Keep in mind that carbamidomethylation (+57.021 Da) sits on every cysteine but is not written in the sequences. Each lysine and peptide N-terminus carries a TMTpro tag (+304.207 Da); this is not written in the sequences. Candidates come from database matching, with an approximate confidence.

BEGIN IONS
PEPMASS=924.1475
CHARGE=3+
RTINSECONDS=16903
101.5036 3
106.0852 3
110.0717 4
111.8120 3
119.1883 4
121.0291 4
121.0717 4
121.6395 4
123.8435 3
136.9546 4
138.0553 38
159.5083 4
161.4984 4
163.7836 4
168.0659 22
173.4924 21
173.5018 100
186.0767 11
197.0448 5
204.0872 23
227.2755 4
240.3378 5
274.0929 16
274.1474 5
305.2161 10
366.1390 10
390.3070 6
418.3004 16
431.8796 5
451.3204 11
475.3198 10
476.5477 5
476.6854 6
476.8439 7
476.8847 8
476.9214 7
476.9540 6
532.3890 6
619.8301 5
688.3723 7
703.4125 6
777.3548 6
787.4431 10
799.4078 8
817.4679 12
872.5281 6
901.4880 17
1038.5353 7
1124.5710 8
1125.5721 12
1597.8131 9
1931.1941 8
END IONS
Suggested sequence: LGPMNLQDPFDLSHNVAANVTGR (99%)
Molecular formula: C114[13C]7H193N33[15N]2O37S
Theoretical neutral mass: 2769.4193 Da
Backbone bonds with an ion: 11 of 22
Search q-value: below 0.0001
Source protein: Speckle targeted PIP5K1A-regulated poly(A) polymerase (Tut1, Q8R3F9)
Position in protein: 539-561
Species: Mus musculus
Neutral mass: 2769.421 Da
Order taken from the database: P3-M4, L6-D8, P9-D11, A17-R23
Peak labels: 901.4880 y9+, 418.3004 b1+, 817.4679 b5+, 1125.5721 y11+, 305.2161 cleaved tag, 787.4431 y8+, 475.3198 b2+, 1597.8131 y15+, 799.4078 y15++, 688.3723 y7+, 1038.5353 y10+, 703.4125 b4+, 390.3070 a1+, 619.8301 y12++, 110.0717 imm H

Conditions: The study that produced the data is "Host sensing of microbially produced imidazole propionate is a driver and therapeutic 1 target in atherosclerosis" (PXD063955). The sample was sourced from Mus musculus. The digestion used trypsin. The measurements used Orbitrap Fusion as the mass spectrometer and HCD for fragmentation.